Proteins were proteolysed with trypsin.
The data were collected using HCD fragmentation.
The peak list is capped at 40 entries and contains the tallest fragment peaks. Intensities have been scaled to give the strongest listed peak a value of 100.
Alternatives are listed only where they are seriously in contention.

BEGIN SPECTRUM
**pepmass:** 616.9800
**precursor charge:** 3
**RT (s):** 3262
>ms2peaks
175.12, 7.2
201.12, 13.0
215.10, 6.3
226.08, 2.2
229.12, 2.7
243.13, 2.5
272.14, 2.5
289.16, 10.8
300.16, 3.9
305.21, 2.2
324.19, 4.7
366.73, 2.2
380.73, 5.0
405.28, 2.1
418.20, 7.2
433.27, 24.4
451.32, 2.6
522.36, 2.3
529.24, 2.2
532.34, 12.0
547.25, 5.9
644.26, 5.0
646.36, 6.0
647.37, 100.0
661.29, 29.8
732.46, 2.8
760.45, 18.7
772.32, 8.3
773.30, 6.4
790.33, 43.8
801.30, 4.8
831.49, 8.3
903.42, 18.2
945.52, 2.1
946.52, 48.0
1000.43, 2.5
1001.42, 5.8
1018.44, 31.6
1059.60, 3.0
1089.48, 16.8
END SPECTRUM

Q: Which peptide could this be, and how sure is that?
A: [TMTpro]-QVDIADIENEENR
Match confidence: 0.99

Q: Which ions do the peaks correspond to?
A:
| m/z | ion |
|---|---|
| 175.12 | y1 |
| 289.16 | y2 |
| 418.20 | y3 |
| 547.25 | y4 |
| 661.29 | y5 |
| 790.33 | y6 |
| 903.42 | y7 |
| 1018.44 | y8 |
| 1089.48 | y9 |
| 433.27 | b1 |
| 532.34 | b2 |
| 647.37 | b3 |
| 760.45 | b4 |
| 831.49 | b5 |
| 946.52 | b6 |
| 1059.60 | b7 |
| 272.14 | y2-NH3 |
| 529.24 | y4-H2O |
| 644.26 | y5-NH3 |
| 772.32 | y6-H2O |
| 773.30 | y6-NH3 |
| 1000.43 | y8-H2O |
| 1001.42 | y8-NH3 |
| 405.28 | a1 |
| 732.46 | a4 |
| 201.12 | int(DI-CO) |
| 215.10 | int(VD) |
| 229.12 | int(DI) |
| 243.13 | int(IE) |
| 300.16 | int(DIA) |
| 305.21 | cleaved tag |

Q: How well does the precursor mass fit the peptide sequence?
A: Calc. m/z 616.9801, error -0.2 ppm.

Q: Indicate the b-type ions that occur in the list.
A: b1, b2, b3, b4, b5, b6 and b7.